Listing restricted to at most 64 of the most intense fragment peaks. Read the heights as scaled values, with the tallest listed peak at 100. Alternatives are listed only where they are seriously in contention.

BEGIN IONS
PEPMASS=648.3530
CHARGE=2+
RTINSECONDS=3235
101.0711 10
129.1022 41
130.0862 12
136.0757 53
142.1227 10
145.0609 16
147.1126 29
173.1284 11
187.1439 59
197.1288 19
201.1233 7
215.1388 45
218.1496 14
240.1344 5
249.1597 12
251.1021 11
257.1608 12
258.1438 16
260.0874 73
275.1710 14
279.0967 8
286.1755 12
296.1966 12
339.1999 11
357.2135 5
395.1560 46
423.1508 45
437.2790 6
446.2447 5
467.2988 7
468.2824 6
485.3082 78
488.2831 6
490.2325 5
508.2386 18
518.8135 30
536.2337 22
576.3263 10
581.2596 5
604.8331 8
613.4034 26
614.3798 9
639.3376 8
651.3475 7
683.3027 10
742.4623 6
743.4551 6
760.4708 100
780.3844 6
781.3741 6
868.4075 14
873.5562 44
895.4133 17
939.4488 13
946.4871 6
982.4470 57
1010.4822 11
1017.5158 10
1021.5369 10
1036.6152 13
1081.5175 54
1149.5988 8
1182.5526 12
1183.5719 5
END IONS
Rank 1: SGDYIFKPIQK
Conf.: very strong
Competing matches: n/a
Mods: none | Formula: C61H94N14O17 | Precursor mass error: -0.5 ppm | Cleavages seen: 9 of 10 | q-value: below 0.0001 | Measured neutral mass: 1294.691 Da | Order not fixed by the main ion series: P8-I9
Interpreted peaks:
760.4708 → y6
485.3082 → y4
260.0874 → b3
136.0757 → imm Y
395.1560 → a4
423.1508 → b4
873.5562 → y7
129.1022 → y1-18
518.8135 → y8^2
147.1126 → y1
613.4034 → y5
536.2337 → b5
508.2386 → a5
145.0609 → b2
258.1438 → y2-17
275.1710 → y2
1036.6152 → y8
257.1608 → y2-18
130.0862 → y1-17
251.1021 → DY-28 internal
339.1999 → PIQ internal
576.3263 → y9^2
1021.5369 → b9
683.3027 → b6
101.0711 → imm Q
604.8331 → y10^2
1149.5988 → b10
279.0967 → DY internal
467.2988 → y4-18
468.2824 → y4-17
437.2790 → y7^2
Looks chimeric with: LTVSDEYNGVKA, 2+, precursor 648.33. Ions: b2 215.1388, y2 218.1496, y5 488.2831, y6 651.3475, y7 780.3844, y8 895.4133, y9 982.4470, y10 1081.5175

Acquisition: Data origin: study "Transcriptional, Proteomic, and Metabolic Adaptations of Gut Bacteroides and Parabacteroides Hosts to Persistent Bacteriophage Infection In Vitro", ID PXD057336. Protease: trypsin. The mass spectrometer used was Orbitrap Exploris 480, with HCD as the fragmentation method.